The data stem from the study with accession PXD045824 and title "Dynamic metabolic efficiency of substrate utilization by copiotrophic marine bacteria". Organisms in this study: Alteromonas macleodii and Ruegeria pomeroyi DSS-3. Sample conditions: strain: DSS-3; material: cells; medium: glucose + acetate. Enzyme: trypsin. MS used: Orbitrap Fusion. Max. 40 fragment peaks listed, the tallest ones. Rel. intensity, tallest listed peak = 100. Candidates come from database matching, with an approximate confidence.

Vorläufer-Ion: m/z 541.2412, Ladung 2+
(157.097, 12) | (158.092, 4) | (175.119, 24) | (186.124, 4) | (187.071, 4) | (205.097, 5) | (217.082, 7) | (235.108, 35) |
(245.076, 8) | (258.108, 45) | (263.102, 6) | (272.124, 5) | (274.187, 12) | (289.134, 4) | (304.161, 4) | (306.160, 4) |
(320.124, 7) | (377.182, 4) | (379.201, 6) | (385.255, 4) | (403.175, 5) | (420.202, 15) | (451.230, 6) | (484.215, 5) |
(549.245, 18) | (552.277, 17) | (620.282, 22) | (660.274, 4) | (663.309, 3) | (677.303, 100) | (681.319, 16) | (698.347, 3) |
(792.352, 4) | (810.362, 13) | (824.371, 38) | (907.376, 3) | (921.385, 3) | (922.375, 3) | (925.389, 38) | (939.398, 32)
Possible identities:
#1 AADFGAENMR, 99%
Elemental formula: C44H68N14O16S
Error: +1.9 ppm
Explained intensity: 68%
Protein match: Protein translocase subunit SecA 1 (secA1, Q5LWK0)
Position in protein: 745-754
Explained peaks:
- 158.092: y1-NH3
- 175.119: y1
- 187.071: int(AD)
- 205.097: int(FG)
- 235.108: int(DF-CO)
- 258.108: b3
- 263.102: int(DF)
- 289.134: y2-NH3
- 306.160: y2
- 320.124: int(DFG)
- 403.175: y3-NH3
- 420.202: y3
- 549.245: y4
- 620.282: y5
- 660.274: y6-NH3
- 677.303: y6
- 824.371: y7
- 921.385: y8-H2O
- 922.375: y8-NH3
- 939.398: y8